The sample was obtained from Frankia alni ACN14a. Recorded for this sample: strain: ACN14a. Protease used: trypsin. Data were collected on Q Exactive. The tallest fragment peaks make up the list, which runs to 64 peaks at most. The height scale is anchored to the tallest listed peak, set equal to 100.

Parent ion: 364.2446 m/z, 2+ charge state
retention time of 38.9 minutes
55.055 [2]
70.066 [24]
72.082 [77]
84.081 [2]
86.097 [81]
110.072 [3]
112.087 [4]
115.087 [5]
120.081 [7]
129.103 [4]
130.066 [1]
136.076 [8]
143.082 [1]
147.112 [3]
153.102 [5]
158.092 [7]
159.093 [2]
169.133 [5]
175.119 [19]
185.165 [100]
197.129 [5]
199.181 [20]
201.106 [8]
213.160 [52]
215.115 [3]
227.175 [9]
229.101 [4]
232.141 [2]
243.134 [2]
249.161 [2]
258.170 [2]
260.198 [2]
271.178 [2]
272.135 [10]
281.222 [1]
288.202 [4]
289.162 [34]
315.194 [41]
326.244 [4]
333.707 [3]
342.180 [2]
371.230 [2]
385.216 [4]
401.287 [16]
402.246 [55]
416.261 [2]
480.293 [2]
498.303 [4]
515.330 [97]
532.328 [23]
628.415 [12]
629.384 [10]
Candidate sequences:
  VLLLGGR - firm
Mods: none; Calculated mass: 726.4752 Da; Explained intensity: 75%; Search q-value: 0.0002; Neutral mass: 726.475 Da
Fragment assignments:
55.055 [2] <?>
70.066 [24] <?>
72.082 [77] <Imm-V>
84.081 [2] <?>
86.097 [81] <Imm-L/I>
110.072 [3] <?>
112.087 [4] <Imm-R-NH3>
115.087 [5] <?>
120.081 [7] <?>
129.103 [4] <?>
130.066 [1] <?>
136.076 [8] <?>
143.082 [1] <?>
147.112 [3] <?>
153.102 [5] <?>
158.092 [7] <y1-NH3>
159.093 [2] <?>
169.133 [5] <?>
175.119 [19] <y1>
185.165 [100] <a2>
197.129 [5] <?>
199.181 [20] <int. LL-CO>
201.106 [8] <?>
213.160 [52] <b2>
215.115 [3] <y2-NH3>
227.175 [9] <int. LL>
229.101 [4] <?>
232.141 [2] <y2>
243.134 [2] <?>
249.161 [2] <?>
258.170 [2] <y5^2>
260.198 [2] <?>
271.178 [2] <?>
272.135 [10] <y3-NH3>
281.222 [1] <?>
288.202 [4] <?>
289.162 [34] <y3>
315.194 [41] <?>
326.244 [4] <b3>
333.707 [3] <?>
342.180 [2] <?>
371.230 [2] <?>
385.216 [4] <y4-NH3>
401.287 [16] <?>
402.246 [55] <y4>
416.261 [2] <?>
480.293 [2] <?>
498.303 [4] <y5-NH3>
515.330 [97] <y5>
532.328 [23] <?>
628.415 [12] <y6>
629.384 [10] <?>